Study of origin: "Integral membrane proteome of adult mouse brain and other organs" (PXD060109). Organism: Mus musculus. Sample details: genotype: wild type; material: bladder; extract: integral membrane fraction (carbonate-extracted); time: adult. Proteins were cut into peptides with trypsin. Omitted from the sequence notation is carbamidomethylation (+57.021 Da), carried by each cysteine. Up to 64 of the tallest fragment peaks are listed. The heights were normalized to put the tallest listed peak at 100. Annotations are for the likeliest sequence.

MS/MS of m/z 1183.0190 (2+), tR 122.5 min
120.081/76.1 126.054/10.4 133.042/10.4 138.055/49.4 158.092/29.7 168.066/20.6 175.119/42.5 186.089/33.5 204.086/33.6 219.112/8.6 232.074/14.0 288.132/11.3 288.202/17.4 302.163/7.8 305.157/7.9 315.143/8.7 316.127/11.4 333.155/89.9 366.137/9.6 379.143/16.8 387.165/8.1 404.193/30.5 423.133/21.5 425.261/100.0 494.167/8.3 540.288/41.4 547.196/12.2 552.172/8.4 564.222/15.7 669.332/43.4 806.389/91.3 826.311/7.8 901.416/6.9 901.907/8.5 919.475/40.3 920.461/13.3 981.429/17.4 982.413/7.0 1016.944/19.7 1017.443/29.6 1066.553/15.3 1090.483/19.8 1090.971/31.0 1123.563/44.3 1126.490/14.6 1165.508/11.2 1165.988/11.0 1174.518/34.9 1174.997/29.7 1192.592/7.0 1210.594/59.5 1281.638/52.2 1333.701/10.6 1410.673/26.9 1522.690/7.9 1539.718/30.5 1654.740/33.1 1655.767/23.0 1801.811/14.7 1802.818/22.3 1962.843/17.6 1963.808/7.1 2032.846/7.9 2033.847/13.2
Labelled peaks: 175.12 y1 +R | 288.20 y2 +L | 425.26 y3 +H | 540.29 y4 +D | 669.33 y5 +E | 806.39 y6 +H | 919.48 y7 +I | 1066.55 y8 +F | 1123.56 y9 +G | 1210.59 y10 +S | 1281.64 y11 +A | 1410.67 y12 +E | 1539.72 y13 +E | 1654.74 y14 +D | 1801.81 y15 +F | 901.42 y15^2 | 981.43 y16^2 +C | 1016.94 y17^2 +A | 1090.48 y18^2 +F | 186.09 b2 +NA | 333.16 b3 +F | 404.19 b4 +A | 564.22 b5 +C | 826.31 b7 +FD | 1192.59 y10-H2O | 1522.69 y13-NH3 | 315.14 b3-H2O | 316.13 b3-NH3 | 387.17 b4-NH3 | 547.20 b5-NH3 | 158.09 a2 | 305.16 a3 | 219.11 int AF | 232.07 int AC | 379.14 int FAC | 423.13 int CFD | 494.17 int ACFD | 552.17 int CFDE | 120.08 F immonium | 133.04 C(cam) immonium | 1017.44 y17^2+i | 1802.82 y15+i
Candidate: NAFACFDEEASGFIHEDHLR (confidence 99%)
Modifications: only the fixed ones | Precursor mass error: +0.2 ppm | Share of listed intensity explained: 76% | Stretches of unproven order: N1-A2